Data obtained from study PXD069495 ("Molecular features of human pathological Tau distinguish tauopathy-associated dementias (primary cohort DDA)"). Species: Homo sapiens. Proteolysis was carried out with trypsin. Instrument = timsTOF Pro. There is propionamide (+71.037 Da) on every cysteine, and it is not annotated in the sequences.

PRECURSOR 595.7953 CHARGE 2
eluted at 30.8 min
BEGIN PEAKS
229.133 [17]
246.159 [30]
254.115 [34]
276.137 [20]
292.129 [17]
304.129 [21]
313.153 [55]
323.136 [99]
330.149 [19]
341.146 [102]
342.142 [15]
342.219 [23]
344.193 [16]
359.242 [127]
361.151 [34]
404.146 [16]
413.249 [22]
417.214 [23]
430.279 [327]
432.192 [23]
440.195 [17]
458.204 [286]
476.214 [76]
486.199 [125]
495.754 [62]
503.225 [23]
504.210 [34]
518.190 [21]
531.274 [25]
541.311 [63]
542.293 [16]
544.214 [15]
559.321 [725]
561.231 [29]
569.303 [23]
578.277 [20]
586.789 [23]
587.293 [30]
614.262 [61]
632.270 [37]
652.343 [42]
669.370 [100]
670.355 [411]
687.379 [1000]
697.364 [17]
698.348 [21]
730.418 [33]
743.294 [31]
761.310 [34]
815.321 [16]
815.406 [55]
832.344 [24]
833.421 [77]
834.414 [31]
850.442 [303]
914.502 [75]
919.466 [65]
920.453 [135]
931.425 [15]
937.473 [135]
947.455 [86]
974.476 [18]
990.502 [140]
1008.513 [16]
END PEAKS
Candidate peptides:
#1 [Glu->pyro-Glu]-EAASYQEALAR	moderate, 65%
Precursor neutral mass: 1189.576 Da
Fragment matches: y2-NH3+ = 229.133; y2+ = 246.159; b3+ = 254.115; int YQ = 292.129; a4+ = 313.153; b4-H2O+ = 323.136; b4+ = 341.146; y3-NH3+ = 342.219; y6++ = 344.193; y3+ = 359.242; y4-NH3+ = 413.249; y7-NH3++ = 417.214; y4+ = 430.279; a5+ = 476.214; b5-H2O+ = 486.199; y9-H2O++ = 495.754; b5+ = 504.210; y10-H2O++ = 531.274; y5-H2O+ = 541.311; y5-NH3+ = 542.293; y5+ = 559.321; parent-H2O++ = 586.789; parent-H2O++ 13C = 587.293; b6-H2O+ = 614.262; b6+ = 632.270; y6-H2O+ = 669.370; y6-NH3+ = 670.355; y6+ = 687.379; b7-H2O+ = 743.294; b7+ = 761.310; b8-NH3+ = 815.321; b8+ = 832.344; y7-NH3+ = 833.421; y7+ = 850.442; y8-H2O+ = 919.466; y8-NH3+ = 920.453; y8+ = 937.473; y9-H2O+ = 990.502; y9+ = 1008.513